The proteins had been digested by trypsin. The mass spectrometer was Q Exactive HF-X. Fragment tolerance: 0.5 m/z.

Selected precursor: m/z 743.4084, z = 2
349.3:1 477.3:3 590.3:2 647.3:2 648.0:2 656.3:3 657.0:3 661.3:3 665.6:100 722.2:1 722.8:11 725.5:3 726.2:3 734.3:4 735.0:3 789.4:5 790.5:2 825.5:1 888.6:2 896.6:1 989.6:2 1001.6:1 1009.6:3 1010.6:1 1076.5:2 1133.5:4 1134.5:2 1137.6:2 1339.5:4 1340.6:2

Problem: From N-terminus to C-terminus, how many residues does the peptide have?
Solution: The peptide is 15 residues long.

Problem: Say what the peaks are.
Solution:
477.3: y4
590.3: y5 +I
661.3: y6 +A
789.4: y7 +Q
888.6: y8 +V
1076.5: y10 +ST
1133.5: y11 +G
665.6: y13++ +PV
825.5: b9
1009.6: b11 +AI
1137.6: b12 +Q
1339.5: b14 +AM
656.3: y13-H2O++
734.3: precursor-H2O++
790.5: y7 isotope
1010.6: b11 isotope
1134.5: y11 isotope
1340.6: b14 isotope

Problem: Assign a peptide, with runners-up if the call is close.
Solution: GVPVGSTVQAIQAMK (99%)

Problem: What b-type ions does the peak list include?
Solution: b9, b11, b12 and b14.